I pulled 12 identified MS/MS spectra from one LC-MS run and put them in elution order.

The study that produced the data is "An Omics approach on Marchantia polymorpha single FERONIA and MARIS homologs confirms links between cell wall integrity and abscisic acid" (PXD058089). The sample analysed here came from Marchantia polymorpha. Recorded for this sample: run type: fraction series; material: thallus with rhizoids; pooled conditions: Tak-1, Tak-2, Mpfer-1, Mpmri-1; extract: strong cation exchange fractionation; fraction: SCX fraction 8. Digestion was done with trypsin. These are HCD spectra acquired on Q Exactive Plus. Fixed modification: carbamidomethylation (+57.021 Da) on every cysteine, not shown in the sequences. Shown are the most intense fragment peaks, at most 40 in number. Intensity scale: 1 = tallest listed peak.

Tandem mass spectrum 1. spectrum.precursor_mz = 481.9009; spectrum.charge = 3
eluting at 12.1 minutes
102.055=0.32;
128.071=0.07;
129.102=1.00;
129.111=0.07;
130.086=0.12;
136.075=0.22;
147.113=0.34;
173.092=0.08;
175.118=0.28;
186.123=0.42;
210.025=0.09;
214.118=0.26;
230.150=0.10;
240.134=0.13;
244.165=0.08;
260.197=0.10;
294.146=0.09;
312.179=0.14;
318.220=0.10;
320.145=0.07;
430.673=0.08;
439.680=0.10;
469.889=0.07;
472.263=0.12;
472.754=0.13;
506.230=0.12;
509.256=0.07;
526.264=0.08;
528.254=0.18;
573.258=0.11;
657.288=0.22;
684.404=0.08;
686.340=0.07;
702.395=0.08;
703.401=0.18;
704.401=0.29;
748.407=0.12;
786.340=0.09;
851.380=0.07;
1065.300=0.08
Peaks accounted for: 175.12 (y1), 312.18 (y2), 528.25 (y4), 786.34 (y6), 320.15 (y5-H2O^2+), 526.26 (b5-H2O), 102.06 (a1), 173.09 (a2)
Top candidate: EATKNLEESEHR selected as M+1
Confidence in the match: 0.90
Modified residues: none | Molecular formula: C58H95N19O24 | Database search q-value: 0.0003 | Observed mass: 1442.681 Da (M+1 peak) | Order not fixed by the main ion series: E1-L6, S9-E10

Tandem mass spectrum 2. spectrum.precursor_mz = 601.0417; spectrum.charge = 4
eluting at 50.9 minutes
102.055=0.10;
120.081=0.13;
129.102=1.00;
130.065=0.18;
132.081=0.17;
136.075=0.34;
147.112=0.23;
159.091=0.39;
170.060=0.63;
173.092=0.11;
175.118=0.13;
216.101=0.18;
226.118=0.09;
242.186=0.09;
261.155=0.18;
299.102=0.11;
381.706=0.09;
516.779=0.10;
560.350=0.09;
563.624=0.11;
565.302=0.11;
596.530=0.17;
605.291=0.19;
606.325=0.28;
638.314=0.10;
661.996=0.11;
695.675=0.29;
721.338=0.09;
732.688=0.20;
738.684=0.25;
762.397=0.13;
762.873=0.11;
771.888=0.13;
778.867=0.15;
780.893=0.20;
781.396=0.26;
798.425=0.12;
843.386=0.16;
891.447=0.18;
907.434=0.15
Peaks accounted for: 147.11 (y1), 261.16 (y2), 606.33 (y11^2+), 907.43 (y16^2+), 605.29 (y16^3+), 638.31 (y17^3+), 662.00 (y18^3+), 695.68 (y19^3+), 738.68 (y20^3+), 129.10 (y1-H2O), 596.53 (parent-NH3^4+), 102.06 (immonium E), 159.09 (immonium W)
Top candidate: WETAVKEDDDNRPEGLQGVNK selected as M+1
Confidence in the match: 0.99
Modified residues: none | Molecular formula: C101H158N30O38 | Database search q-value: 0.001 | Source protein: Uncharacterized protein (AXG93_2018s1200, A0A176WE89) | Observed mass: 2400.138 Da (M+1 peak) | Order not fixed by the main ion series: K6-D10, N11-V19

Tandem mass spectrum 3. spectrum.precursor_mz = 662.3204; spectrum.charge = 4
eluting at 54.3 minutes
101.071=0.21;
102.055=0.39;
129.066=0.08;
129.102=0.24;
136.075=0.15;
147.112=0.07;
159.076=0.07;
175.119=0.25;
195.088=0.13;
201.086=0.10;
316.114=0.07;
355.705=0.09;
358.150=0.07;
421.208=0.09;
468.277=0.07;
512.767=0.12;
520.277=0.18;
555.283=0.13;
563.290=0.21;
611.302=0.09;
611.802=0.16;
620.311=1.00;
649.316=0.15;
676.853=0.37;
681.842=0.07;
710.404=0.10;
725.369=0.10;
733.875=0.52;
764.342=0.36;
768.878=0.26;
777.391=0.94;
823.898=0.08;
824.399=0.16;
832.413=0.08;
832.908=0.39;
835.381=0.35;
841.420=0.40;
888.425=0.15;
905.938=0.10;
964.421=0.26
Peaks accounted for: 175.12 (y1), 468.28 (y3), 710.40 (y5), 355.71 (y5^2+), 512.77 (y8^2+), 563.29 (y9^2+), 620.31 (y10^2+), 676.85 (y11^2+), 733.88 (y12^2+), 777.39 (y13^2+), 841.42 (y14^2+), 905.94 (y15^2+), 421.21 (b3), 520.28 (b4), 649.32 (b5), 764.34 (b6), 835.38 (b7), 964.42 (b8), 611.30 (y10-H2O^2+), 611.80 (y10-NH3^2+), 768.88 (y13-NH3^2+), 832.41 (y14-H2O^2+), 832.91 (y14-NH3^2+), 201.09 (internal-AE), 316.11 (internal-EDA), 101.07 (immonium Q), 102.06 (immonium E), 136.08 (immonium Y)
Top candidate: KYEVEDAEQSNINTAQDLEHRR selected as M+1
Confidence in the match: 0.99
Modified residues: none | Molecular formula: C109H173N35O42 | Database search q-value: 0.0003 | Source protein: Eukaryotic translation initiation factor 3 subunit B (AXG93_2646s1190, A0A176W7B0) | Observed mass: 2645.252 Da (M+1 peak) | Order not fixed by the main ion series: K1-E3, A15-D17, L18-E19, H20-R21

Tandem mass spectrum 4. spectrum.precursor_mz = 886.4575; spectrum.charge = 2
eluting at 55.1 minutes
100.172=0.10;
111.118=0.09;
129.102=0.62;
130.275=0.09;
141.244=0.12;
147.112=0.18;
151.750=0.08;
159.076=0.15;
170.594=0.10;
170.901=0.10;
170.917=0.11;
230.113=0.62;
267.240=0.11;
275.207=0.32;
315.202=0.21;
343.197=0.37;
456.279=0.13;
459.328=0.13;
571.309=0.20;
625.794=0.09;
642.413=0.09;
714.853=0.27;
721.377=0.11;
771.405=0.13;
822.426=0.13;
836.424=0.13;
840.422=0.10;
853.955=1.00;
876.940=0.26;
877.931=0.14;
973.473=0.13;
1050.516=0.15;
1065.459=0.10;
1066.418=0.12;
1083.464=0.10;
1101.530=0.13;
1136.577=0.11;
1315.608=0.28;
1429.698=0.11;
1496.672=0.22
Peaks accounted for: 147.11 (y1), 275.21 (y2), 459.33 (y4), 721.38 (y6), 836.42 (y7), 973.47 (y8), 1101.53 (y9), 1315.61 (y11), 714.85 (y12^2+), 771.41 (y13^2+), 159.08 (b2), 230.11 (b3), 343.20 (b4), 456.28 (b5), 571.31 (b6), 1050.52 (b10), 129.10 (y1-H2O), 315.20 (a4), 853.96 (parent-CH4SO^2+), 876.94 (parent-H2O^2+)
Top candidate: TGALLDVQHDM[Oxidation]DALKK selected as M+1
Confidence in the match: 0.99
Modified residues: oxidation on M11 | Molecular formula: C75H127N21O26S | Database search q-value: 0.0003 | Observed mass: 1770.900 Da (M+1 peak) | Order not fixed by the main ion series: T1-G2, M11-D12, A13-L14

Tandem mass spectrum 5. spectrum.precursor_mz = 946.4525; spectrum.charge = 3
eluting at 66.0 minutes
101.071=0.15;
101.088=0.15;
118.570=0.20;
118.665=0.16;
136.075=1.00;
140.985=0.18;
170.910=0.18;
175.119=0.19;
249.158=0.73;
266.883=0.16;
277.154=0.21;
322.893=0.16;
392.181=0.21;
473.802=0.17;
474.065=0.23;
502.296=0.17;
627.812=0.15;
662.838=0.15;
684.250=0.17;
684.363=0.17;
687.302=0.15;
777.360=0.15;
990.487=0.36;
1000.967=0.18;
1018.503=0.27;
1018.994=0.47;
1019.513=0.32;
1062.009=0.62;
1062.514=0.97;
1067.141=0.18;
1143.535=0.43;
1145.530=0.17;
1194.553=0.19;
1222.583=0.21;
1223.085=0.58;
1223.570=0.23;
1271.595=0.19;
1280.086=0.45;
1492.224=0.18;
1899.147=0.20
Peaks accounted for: 175.12 (y1), 502.30 (y4), 627.81 (y10^2+), 1018.50 (y18^2+), 1062.01 (y19^2+), 1222.58 (y22^2+), 1280.09 (y23^2+), 277.15 (b2), 392.18 (b3), 1271.60 (y23-NH3^2+), 249.16 (a2), 101.07 (immonium Q), 136.08 (immonium Y), 1062.51 (y19^2+ 13C), 1223.09 (y22^2+ 13C)
Top candidate: YLDGTYSGPQTVGELHEEKNDVVER selected as M+2
Confidence in the match: 0.85
Modified residues: none | Molecular formula: C122H187N33O45 | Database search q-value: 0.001 | Observed mass: 2836.336 Da (M+2 peak) | Order not fixed by the main ion series: Y1-L2, G4-Y6, G8-L15, H16-D21, V22-E24

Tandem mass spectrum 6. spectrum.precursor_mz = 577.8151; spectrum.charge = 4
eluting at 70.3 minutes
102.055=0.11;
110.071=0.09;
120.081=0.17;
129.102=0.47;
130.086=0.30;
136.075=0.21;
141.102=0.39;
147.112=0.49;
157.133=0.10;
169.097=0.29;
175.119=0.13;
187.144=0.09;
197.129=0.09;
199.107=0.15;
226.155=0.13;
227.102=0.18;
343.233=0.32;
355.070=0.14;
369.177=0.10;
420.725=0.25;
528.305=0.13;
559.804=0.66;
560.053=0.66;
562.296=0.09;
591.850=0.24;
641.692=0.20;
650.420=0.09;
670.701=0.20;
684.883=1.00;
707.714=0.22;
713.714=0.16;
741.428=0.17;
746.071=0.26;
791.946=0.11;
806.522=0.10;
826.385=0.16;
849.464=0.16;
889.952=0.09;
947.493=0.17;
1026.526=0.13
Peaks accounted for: 147.11 (y1), 343.23 (y3), 650.42 (y6), 806.52 (y7), 591.85 (y10^2+), 684.88 (y12^2+), 741.43 (y13^2+), 791.95 (y14^2+), 528.31 (y14^3+), 849.46 (y15^2+), 641.69 (y17^3+), 670.70 (y18^3+), 713.71 (y19^3+), 746.07 (y20^3+), 559.80 (y20^4+), 169.10 (b2), 826.39 (b8), 129.10 (y1-H2O), 130.09 (y1-NH3), 141.10 (a2), 197.13 (internal-PV), 199.11 (internal-PE-CO), 226.16 (internal-PK), 227.10 (internal-PE), 102.06 (immonium E), 136.08 (immonium Y), 560.05 (y20^4+ 13C)
Top candidate: APESPKDTIGENYVRPPLPVK selected as M+1
Confidence in the match: 0.99
Modified residues: none | Molecular formula: C104H167N27O32 | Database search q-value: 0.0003 | Observed mass: 2307.231 Da (M+1 peak) | Order not fixed by the main ion series: P5-K6, G10-E11, N12-V14, P16-L18, P19-V20

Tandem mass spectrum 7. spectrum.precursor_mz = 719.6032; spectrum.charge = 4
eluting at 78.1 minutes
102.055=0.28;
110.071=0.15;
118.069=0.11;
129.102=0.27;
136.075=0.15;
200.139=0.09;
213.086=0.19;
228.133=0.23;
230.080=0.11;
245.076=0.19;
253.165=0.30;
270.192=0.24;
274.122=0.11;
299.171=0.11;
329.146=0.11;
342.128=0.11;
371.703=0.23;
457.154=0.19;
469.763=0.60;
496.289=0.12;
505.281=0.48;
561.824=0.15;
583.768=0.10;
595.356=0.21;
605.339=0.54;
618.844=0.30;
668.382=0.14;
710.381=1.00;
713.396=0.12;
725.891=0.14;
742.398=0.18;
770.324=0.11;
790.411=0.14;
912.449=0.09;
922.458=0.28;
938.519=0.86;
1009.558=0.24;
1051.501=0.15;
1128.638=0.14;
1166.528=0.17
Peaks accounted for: 605.34 (y5), 742.40 (y6), 371.70 (y6^2+), 938.52 (y8), 469.76 (y8^2+), 1009.56 (y9), 505.28 (y9^2+), 561.82 (y10^2+), 618.84 (y11^2+), 668.38 (y12^2+), 725.89 (y13^2+), 790.41 (y14^2+), 912.45 (y16^2+), 270.19 (b2), 496.29 (b4), 595.36 (b5), 710.38 (b6), 922.46 (b8), 1051.50 (b9), 1166.53 (b10), 583.77 (b10^2+), 770.32 (b13^2+), 253.17 (b2-NH3), 200.14 (internal-NL-CO), 213.09 (internal-DP), 228.13 (internal-NL), 245.08 (internal-DE), 299.17 (internal-NLA), 329.15 (internal-DVN), 342.13 (internal-PDE), 457.15 (internal-DPDE), 102.06 (immonium E), 110.07 (immonium H)
Top candidate: LRPEVDPDEDEEDVNLAPVHPFVSR selected as M+1
Confidence in the match: 0.99
Modified residues: none | Molecular formula: C125H192N34O44 | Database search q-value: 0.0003 | Source protein: S1 motif domain-containing protein (AXG93_2997s1190, A0A176VSC3) | Observed mass: 2874.384 Da (M+1 peak) | Order not fixed by the main ion series: L1-R2, P3-E4, P7-D8, P18-V19, P21-R25

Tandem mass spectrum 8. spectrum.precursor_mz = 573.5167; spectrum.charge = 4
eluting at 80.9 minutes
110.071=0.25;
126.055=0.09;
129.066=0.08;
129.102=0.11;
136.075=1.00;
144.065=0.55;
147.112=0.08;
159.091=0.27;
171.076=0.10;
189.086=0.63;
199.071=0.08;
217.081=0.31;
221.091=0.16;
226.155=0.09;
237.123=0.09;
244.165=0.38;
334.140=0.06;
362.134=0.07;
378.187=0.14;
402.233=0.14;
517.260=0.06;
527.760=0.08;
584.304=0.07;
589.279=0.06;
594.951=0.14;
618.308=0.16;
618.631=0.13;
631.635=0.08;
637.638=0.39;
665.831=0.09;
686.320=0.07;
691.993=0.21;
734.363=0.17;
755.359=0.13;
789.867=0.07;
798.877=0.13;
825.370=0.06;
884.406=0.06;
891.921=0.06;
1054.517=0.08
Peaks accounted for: 147.11 (y1), 244.17 (y2), 402.23 (y4), 517.26 (y5), 618.31 (y6), 755.36 (y7), 378.19 (y7^2+), 884.41 (y8), 1054.52 (y10), 527.76 (y10^2+), 584.30 (y11^2+), 665.83 (y12^2+), 734.36 (y13^2+), 798.88 (y14^2+), 891.92 (y15^2+), 594.95 (y15^3+), 618.63 (y16^3+), 637.64 (y17^3+), 691.99 (y18^3+), 217.08 (b2), 129.10 (y1-H2O), 226.16 (y2-H2O), 199.07 (b2-H2O), 362.13 (b3-H2O), 189.09 (a2), 129.07 (internal-GA), 221.09 (internal-YG), 110.07 (immonium H), 136.08 (immonium Y), 159.09 (immonium W)
Top candidate: DTYGAWEHYLGLEHTDSAPK selected as M+1
Confidence in the match: 0.99
Modified residues: none | Molecular formula: C103H144N26O34 | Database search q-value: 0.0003 | Observed mass: 2290.038 Da (M+1 peak) | Order not fixed by the main ion series: D1-T2, G11-L12, S17-A18

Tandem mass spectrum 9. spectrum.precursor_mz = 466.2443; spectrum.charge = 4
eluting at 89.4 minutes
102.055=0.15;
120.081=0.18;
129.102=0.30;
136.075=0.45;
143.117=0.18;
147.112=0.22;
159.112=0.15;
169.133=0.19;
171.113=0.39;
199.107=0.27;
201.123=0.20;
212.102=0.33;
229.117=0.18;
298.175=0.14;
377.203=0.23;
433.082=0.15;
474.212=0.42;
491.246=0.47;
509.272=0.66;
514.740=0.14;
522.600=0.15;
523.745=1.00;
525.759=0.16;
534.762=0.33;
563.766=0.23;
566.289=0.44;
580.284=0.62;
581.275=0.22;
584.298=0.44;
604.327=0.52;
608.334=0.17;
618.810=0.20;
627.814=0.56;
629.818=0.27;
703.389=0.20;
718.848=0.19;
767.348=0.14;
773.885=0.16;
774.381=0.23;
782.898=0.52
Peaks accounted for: 147.11 (y1), 377.20 (y3), 491.25 (y4), 604.33 (y5), 703.39 (y6), 534.76 (y9^2+), 584.30 (y10^2+), 627.81 (y11^2+), 782.90 (y14^2+), 298.18 (b3), 509.27 (b5), 608.33 (b6), 129.10 (y1-H2O), 474.21 (y4-NH3), 525.76 (y9-H2O^2+), 618.81 (y11-H2O^2+), 773.89 (y14-H2O^2+), 774.38 (y14-NH3^2+), 169.13 (a2), 171.11 (internal-PT-CO), 199.11 (internal-PT), 212.10 (internal-PN), 102.06 (immonium E)
Top candidate: VPTPNVSVVDLVINTEK with a calcium ion in place of two protons (+37.947 Da); the site is not settled
Confidence in the match: 0.90
Source protein: Glyceraldehyde-3-phosphate dehydrogenase (AXG93_812s1060, A0A176VZ06) | Observed mass: 1860.948 Da

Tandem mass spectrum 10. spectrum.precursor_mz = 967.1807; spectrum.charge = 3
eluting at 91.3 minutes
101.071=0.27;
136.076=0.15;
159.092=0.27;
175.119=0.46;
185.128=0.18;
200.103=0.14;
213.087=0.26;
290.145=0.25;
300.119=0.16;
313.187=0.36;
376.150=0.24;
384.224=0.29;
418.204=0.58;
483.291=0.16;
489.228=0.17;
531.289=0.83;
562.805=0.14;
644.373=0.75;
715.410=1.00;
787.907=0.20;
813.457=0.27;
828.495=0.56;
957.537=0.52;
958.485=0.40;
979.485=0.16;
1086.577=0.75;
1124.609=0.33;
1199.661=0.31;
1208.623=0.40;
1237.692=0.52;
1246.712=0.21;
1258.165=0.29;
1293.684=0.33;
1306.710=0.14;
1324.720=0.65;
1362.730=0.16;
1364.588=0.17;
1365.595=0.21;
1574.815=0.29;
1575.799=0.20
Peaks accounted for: 175.12 (y1), 290.15 (y2), 418.20 (y3), 531.29 (y4), 644.37 (y5), 715.41 (y6), 828.50 (y7), 957.54 (y8), 1086.58 (y9), 1199.66 (y10), 1362.73 (y11), 1574.82 (y13), 787.91 (y13^2+), 1208.62 (y21^2+), 1258.17 (y22^2+), 1293.68 (y23^2+), 185.13 (b2), 313.19 (b3), 384.22 (b4), 483.29 (b5), 813.46 (b8), 1124.61 (b11), 562.81 (b11^2+), 1237.69 (b12), 1324.72 (b13), 1306.71 (b13-H2O), 200.10 (internal-AQ), 213.09 (internal-PD), 300.12 (internal-SPD), 376.15 (internal-PDY), 101.07 (immonium Q), 136.08 (immonium Y)
Top candidate: IAQAVSSRPDVISPDYLEELALLQDR selected as M+1
Confidence in the match: 0.99
Modified residues: none | Molecular formula: C127H208N34O43 | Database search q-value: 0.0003 | Source protein: Protein kinase domain-containing protein (AXG93_4831s1110, A0A176WAA8) | Observed mass: 2898.520 Da (M+1 peak) | Order not fixed by the main ion series: I1-A2, S6-R8, P9-V11, P14-D15

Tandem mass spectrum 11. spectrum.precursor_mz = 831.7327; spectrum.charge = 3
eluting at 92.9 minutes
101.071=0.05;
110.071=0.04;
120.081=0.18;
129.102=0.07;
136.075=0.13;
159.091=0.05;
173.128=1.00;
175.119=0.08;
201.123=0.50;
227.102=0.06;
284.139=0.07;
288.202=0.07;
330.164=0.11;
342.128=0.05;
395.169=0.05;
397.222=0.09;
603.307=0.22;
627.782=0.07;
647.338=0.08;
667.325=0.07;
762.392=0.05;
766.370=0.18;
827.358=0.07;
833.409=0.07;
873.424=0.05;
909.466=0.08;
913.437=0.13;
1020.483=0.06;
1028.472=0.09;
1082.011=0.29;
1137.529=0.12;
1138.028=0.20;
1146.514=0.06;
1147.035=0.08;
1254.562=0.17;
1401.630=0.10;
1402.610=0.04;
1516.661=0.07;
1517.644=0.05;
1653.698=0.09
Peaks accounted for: 175.12 (y1), 288.20 (y2), 603.31 (y5), 766.37 (y6), 913.44 (y7), 1028.47 (y8), 1254.56 (y10), 627.78 (y10^2+), 1401.63 (y11), 1516.66 (y12), 1653.70 (y13), 827.36 (y13^2+), 1082.01 (y17^2+), 1146.51 (y18^2+), 201.12 (b2), 330.16 (b3), 1137.53 (y18-H2O^2+), 1138.03 (y18-NH3^2+), 173.13 (a2), 227.10 (internal-EP), 284.14 (internal-PW), 342.13 (internal-PED), 397.22 (internal-PWL), 762.39 (internal-PWLLHD), 110.07 (immonium H), 120.08 (immonium F), 136.08 (immonium Y), 159.09 (immonium W)
Top candidate: TVEPWLLHDFPEDFYGEELR selected as M+1
Confidence in the match: 0.99
Modified residues: none | Molecular formula: C117H162N26O35 | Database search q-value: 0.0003 | Source protein: riboflavin kinase (AXG93_2839s1320, A0A176VGX9) | Observed mass: 2492.176 Da (M+1 peak) | Order not fixed by the main ion series: T1-V2, P4-L7, P11-E12, G16-E18

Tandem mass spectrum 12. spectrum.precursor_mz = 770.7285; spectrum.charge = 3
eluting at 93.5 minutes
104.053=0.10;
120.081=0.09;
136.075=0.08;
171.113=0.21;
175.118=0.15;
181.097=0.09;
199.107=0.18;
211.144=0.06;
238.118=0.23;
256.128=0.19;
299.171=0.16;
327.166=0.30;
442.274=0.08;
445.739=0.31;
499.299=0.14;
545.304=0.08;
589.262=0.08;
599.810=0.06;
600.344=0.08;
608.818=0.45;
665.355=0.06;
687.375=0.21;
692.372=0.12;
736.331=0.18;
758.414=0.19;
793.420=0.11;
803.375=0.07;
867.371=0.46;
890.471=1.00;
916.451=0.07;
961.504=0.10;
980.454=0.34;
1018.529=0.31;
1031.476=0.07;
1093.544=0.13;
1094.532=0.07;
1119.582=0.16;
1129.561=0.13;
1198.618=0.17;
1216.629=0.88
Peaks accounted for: 175.12 (y1), 545.30 (y5), 692.37 (y6), 793.42 (y7), 890.47 (y8), 445.74 (y8^2+), 961.50 (y9), 1018.53 (y10), 1119.58 (y11), 1216.63 (y12), 608.82 (y12^2+), 665.36 (y13^2+), 589.26 (b5), 736.33 (b6), 867.37 (b7), 980.45 (b8), 1093.54 (b9), 1198.62 (y12-H2O), 599.81 (y12-H2O^2+), 803.38 (b7-CH4SO), 916.45 (b8-CH4SO), 171.11 (internal-PT-CO), 181.10 (internal-PT-H2O), 199.11 (internal-PT), 211.14 (internal-LP), 238.12 (internal-PTG-H2O), 256.13 (internal-PTG), 327.17 (internal-PTGA), 104.05 (immonium M), 120.08 (immonium F)
Top candidate: LAM[Oxidation]QEFMILPTGAPTFGEALR selected as M+1
Confidence in the match: 0.99
Modified residues: oxidation on M3 | Molecular formula: C104H165N25O30S2 | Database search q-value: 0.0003 | Observed mass: 2309.164 Da (M+1 peak) | Order not fixed by the main ion series: L1-E5, G17-L20